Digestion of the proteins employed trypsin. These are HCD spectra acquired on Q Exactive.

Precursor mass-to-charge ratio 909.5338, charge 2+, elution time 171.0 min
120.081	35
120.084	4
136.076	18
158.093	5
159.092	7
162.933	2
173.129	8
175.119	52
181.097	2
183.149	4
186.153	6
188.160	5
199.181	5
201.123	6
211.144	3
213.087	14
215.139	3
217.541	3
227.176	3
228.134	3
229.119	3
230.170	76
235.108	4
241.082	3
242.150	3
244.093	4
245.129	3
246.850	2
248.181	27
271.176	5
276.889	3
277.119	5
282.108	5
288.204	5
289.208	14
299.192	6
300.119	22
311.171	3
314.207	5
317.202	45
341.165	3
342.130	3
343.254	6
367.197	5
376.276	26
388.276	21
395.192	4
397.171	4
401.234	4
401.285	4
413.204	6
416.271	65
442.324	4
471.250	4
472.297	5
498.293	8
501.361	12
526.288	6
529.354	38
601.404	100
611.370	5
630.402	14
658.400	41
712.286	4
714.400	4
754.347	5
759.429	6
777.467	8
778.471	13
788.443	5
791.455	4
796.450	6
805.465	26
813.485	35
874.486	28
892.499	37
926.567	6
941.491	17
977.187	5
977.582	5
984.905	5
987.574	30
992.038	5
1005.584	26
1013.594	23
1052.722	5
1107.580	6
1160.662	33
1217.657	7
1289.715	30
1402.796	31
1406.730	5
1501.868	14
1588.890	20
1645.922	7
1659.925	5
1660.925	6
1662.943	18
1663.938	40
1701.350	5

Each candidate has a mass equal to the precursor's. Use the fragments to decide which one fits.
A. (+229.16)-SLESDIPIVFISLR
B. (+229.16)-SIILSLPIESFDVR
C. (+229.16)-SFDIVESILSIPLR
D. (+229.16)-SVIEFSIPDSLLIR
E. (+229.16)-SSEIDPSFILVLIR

Pick D, (+229.16)-SVIEFSIPDSLLIR. For the b and y ions, the match counts are 5 for A, 3 for B, 5 for C, 19 for D and 5 for E.

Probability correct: 99%
Annotation: y5 at 601.40 | cleaved tag at 230.17 | b2 at 416.27 | y1 at 175.12 | b1 at 317.20 | b4 at 658.40 | b3 at 529.35 | b6 at 892.50 | imm F at 120.08 | y7 at 813.49 | y10 at 1160.66 | y12 at 1402.80 | b7-18 at 987.57 | y11 at 1289.72 | b6-18 at 874.49 | b5 at 805.47 | b7 at 1005.58 | y9 at 1013.59 | int. PDS at 300.12 | a2 at 388.28 | y13 at 1501.87 | a1 at 289.21 | int. PD at 213.09 | a4 at 630.40 | a3 at 501.36 | a5 at 777.47 | int. SI-28 at 173.13 | y9-18(2+) at 498.29 | b9 at 1217.66 | y8 at 926.57 | y7-17 at 796.45 | int. SIPD at 413.20 | int. PDSLL at 526.29 | int. SI at 201.12 | int. PDS-18 at 282.11 | y2-17 at 271.18 | int. LL-28 at 199.18 | int. EF at 277.12 | int. SLL at 314.21 | y1-17 at 158.09 | a7 at 977.58 | y2 at 288.20 | int. FS at 235.11 | int. IP-28 at 183.15 | y3 at 401.29 | int. LL at 227.18 | int. IP at 211.14